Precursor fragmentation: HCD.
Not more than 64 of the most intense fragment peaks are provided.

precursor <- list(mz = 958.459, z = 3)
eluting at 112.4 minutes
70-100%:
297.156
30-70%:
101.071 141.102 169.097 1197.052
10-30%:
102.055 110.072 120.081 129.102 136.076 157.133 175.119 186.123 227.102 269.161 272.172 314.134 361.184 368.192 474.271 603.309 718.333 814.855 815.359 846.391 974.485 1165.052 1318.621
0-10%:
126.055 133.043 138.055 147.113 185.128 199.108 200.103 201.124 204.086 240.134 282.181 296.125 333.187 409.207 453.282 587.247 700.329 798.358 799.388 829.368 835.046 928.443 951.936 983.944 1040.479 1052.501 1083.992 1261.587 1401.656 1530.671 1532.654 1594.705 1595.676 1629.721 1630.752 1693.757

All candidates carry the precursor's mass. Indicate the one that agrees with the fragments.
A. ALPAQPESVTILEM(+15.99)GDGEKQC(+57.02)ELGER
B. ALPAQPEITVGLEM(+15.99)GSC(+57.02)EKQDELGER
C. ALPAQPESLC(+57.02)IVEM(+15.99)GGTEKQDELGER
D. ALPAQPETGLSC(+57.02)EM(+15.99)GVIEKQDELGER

C - ALPAQPESLC(+57.02)IVEM(+15.99)GGTEKQDELGER. How many b and y ions match? 10 for A, 12 for B, 18 for C and 12 for D.

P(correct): 99%
Fragment matches: 101.071 = immonium Q | 102.055 = immonium E | 133.043 = immonium C(cam) | 157.133 = a2 | 175.119 = y1 | 185.128 = b2 | 282.181 = b3 | 296.125 = PES-H2O internal | 297.156 = PAQ internal | 314.134 = PES internal | 361.184 = y3 | 474.271 = y4 | 587.247 = PESLC(+57.02) internal | 603.309 = y5 | 700.329 = y6-H2O | 718.333 = y6 | 829.368 = y7-NH3 | 846.391 = y7 | 974.485 = y8 | 983.944 = y17²⁺ | 1040.479 = y18²⁺ | 1083.992 = y19²⁺ | 1165.052 = y21-CH4SO²⁺ | 1197.052 = y21²⁺ | 1261.587 = y11 | 1318.621 = y12 | 1401.656 = y25²⁺ | 1594.705 = y14 | 1693.757 = y15